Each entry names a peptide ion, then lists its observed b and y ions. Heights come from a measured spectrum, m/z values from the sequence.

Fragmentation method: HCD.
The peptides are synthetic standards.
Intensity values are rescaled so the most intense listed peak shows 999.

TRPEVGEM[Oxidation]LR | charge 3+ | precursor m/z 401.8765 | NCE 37
175.119|311 (y1)
242.629|22 (b4++)
258.156|355 (b2)
288.203|198 (y2)
292.164|7 (b5++)
320.674|5 (b6++)
355.209|111 (b3)
425.210|3 (y7++)
435.238|143 (y3)
484.251|999 (b4)
515.255|15 (b9++)
564.281|47 (y4)
583.320|33 (b5)
621.302|160 (y5)
640.341|70 (b6)
720.371|10 (y6)
769.384|19 (b7)

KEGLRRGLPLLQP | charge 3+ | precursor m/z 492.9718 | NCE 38
116.071|961 (y1)
244.129|9 (y2)
258.145|10 (b2)
370.730|13 (b6++)
399.241|30 (b7++)
455.783|68 (b8++)
504.309|149 (b9++)
560.851|999 (b10++)
584.352|14 (b5)
610.385|15 (y11++)
617.393|524 (b11++)
681.422|257 (b12++)
740.453|12 (b6)
910.558|8 (b8)
1007.611|9 (b9)
1120.695|23 (b10)
1233.779|7 (b11)

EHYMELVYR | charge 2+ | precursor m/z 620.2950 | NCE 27
175.119|63 (y1)
267.109|582 (b2)
338.182|101 (y2)
402.173|4 (b6++)
430.172|241 (b3)
437.251|99 (y3)
487.244|4 (y7++)
550.335|176 (y4)
555.774|306 (y8++)
561.213|17 (b4)
679.377|259 (y5)
690.255|26 (b5)
803.339|22 (b6)
810.418|541 (y6)
902.408|20 (b7)
973.481|999 (y7)
1065.471|7 (b8)

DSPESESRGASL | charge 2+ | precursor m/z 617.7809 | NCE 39
132.102|89 (y1)
203.066|67 (b2)
219.134|145 (y2)
300.119|6 (b3)
347.193|12 (y4)
429.162|8 (b4)
503.294|44 (y5)
516.751|210 (y10++)
560.267|23 (y11++)
590.326|322 (y6)
719.368|172 (y7)
806.400|999 (y8)
888.369|10 (b8)
935.443|619 (y9)
1016.428|22 (b10)
1032.496|215 (y10)

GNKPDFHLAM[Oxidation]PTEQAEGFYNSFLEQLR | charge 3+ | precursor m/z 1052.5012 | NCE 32
172.072|288 (b2)
175.119|390 (y1)
288.203|251 (y2)
416.262|240 (y3)
545.304|250 (y4)
658.388|421 (y5)
805.457|232 (y6)
892.489|515 (y7)
1006.532|825 (y8)
1127.530|357 (b10)
1169.595|902 (y9)
1316.663|341 (y10)
1373.685|999 (y11)
1502.727|680 (y12)
1573.765|337 (y13)

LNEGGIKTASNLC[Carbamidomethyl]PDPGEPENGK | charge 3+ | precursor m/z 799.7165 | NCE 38
147.113|57 (y1)
204.134|73 (y2)
228.134|231 (b2)
318.177|223 (y3)
357.177|75 (b3)
414.198|194 (b4)
447.220|43 (y4)
471.220|70 (b5)
520.238|18 (y10++)
544.273|999 (y5)
584.304|40 (b6)
599.825|20 (b12++)
600.253|17 (y11++)
673.315|54 (y6)
730.337|121 (y7)
813.446|43 (b8)
827.389|818 (y8)
884.484|30 (b9)
942.416|31 (y9)
971.516|63 (b10)
1039.469|168 (y10)
1085.559|143 (b11)
1198.643|40 (b12)

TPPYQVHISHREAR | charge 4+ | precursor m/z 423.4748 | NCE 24
175.119|9 (y1)
199.108|78 (b2)
246.156|21 (y2)
378.199|22 (y6++)
411.558|5 (y10+++)
434.741|36 (y7++)
465.913|51 (y11+++)
498.264|999 (y12+++)
530.615|186 (y13+++)
552.805|88 (y9++)
616.834|165 (y10++)
698.366|105 (y11++)
746.892|8 (y12++)

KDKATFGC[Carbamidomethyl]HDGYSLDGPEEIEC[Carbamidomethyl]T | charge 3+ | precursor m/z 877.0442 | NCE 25
120.066|211 (y1)
280.096|913 (y2)
409.139|217 (y3)
522.223|95 (y4)
734.320|145 (b13++)
790.862|163 (b14++)
848.375|420 (b15++)
989.934|345 (b18++)
1054.455|999 (b19++)
1110.997|850 (b20++)
1175.518|930 (b21++)
1255.534|122 (b22++)

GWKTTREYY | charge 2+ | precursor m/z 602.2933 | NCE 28
182.081|147 (y1)
244.108|211 (b2)
345.145|64 (y2)
430.225|32 (b7++)
473.251|37 (b4)
480.743|443 (y7++)
511.756|120 (b8++)
573.783|37 (y8++)
574.298|26 (b5)
630.288|38 (y4)
731.336|235 (y5)
832.384|999 (y6)
859.442|52 (b7)
960.479|507 (y7)
1022.505|49 (b8)

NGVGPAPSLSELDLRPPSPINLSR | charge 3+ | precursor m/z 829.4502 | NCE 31
172.072|996 (b2)
175.119|94 (y1)
271.140|999 (b3)
328.162|212 (b4)
375.235|14 (y3)
490.780|44 (y9++)
496.251|41 (b6)
568.830|37 (y10++)
625.372|677 (y11++)
682.886|41 (y12++)
699.415|16 (y6)
739.428|152 (y13++)
786.447|19 (y7)
803.949|56 (y14++)
847.465|235 (y15++)
880.452|15 (b10)
883.500|15 (y8)
904.007|98 (y16++)
947.523|124 (y17++)
980.552|209 (y9)
996.050|982 (y18++)
1031.568|126 (y19++)
1056.558|17 (b21++)
1080.095|377 (y20++)
1108.605|757 (y21++)
1158.140|19 (y22++)
1249.738|94 (y11)

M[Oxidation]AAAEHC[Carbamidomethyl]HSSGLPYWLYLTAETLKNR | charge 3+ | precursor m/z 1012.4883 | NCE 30
175.119|347 (y1)
219.080|78 (b2)
417.257|67 (y3)
523.304|71 (y9++)
578.219|106 (b11++)
631.389|175 (y5)
634.761|368 (b12++)
683.287|94 (b13++)
754.417|80 (y12++)
760.431|358 (y6)
764.819|584 (b14++)
831.468|551 (y7)
857.859|578 (b15++)
884.475|383 (y14++)
914.401|638 (b16++)
932.516|999 (y8)
995.932|327 (b17++)
1045.600|815 (y9)
1208.663|952 (y10)
1268.515|640 (b12)
1321.747|462 (y11)

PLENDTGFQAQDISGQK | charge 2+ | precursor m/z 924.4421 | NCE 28
147.113|161 (y1)
211.144|681 (b2)
275.171|100 (y2)
332.193|369 (y3)
340.187|626 (b3)
419.225|999 (y4)
454.230|295 (b4)
532.309|449 (y5)
569.257|763 (b5)
647.336|521 (y6)
670.304|181 (b6)
727.326|90 (b7)
754.852|65 (y14++)
775.394|393 (y7)
819.374|151 (y15++)
846.432|973 (y8)
874.394|187 (b8)
875.916|88 (y16++)
974.490|604 (y9)
1002.453|194 (b9)
1073.490|158 (b10)
1121.559|334 (y10)
1178.580|961 (y11)
1201.548|97 (b11)
1279.628|703 (y12)
1316.575|218 (b12)
1394.655|325 (y13)
1429.659|123 (b13)
1508.698|450 (y14)
1637.740|290 (y15)
1750.824|44 (y16)

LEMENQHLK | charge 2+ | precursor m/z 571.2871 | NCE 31
147.113|410 (y1)
243.134|692 (b2)
260.197|171 (y2)
397.256|118 (y3)
450.224|280 (y7++)
639.357|271 (y5)
768.400|437 (y6)
899.440|999 (y7)
1028.483|127 (y8)